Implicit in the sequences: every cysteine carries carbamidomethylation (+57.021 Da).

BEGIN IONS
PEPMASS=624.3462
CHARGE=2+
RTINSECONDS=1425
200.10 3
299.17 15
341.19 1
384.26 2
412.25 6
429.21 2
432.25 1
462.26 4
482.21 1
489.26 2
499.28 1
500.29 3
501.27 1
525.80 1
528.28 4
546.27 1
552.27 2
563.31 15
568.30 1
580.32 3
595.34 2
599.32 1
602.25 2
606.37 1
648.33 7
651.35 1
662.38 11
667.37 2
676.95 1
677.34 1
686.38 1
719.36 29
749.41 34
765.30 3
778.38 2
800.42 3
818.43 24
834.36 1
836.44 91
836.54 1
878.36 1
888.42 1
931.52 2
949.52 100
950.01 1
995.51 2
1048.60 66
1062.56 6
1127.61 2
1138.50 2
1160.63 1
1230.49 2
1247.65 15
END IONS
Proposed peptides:
1. AQVISSVTSSLR: confident
Calculated mass: 1246.6881 Da
Bond coverage: 7 of 11
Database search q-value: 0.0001
Peptide ends: one end was not made by the enzyme
Order not fixed by the main ion series: A1-Q2, S9-R12
Labelled peaks: 200.10 is b2; 299.17 is b3; 384.26 is a4; 412.25 is b4; 462.26 is y4; 499.28 is b5; 546.27 is y5-NH3; 563.31 is y5; 568.30 is b6-H2O; 580.32 is y11-NH3 2+; 662.38 is y6; 667.37 is b7-H2O; 749.41 is y7; 818.43 is y8-H2O; 836.44 is y8; 931.52 is y9-H2O; 949.52 is y9; 1048.60 is y10

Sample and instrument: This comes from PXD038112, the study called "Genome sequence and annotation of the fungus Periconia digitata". Sample organism: Periconia digitata. Experimental condition: strain: Y3 (CNCM I-4278); material: mycelium. The proteins had been digested by trypsin. The instrument was timsTOF Pro.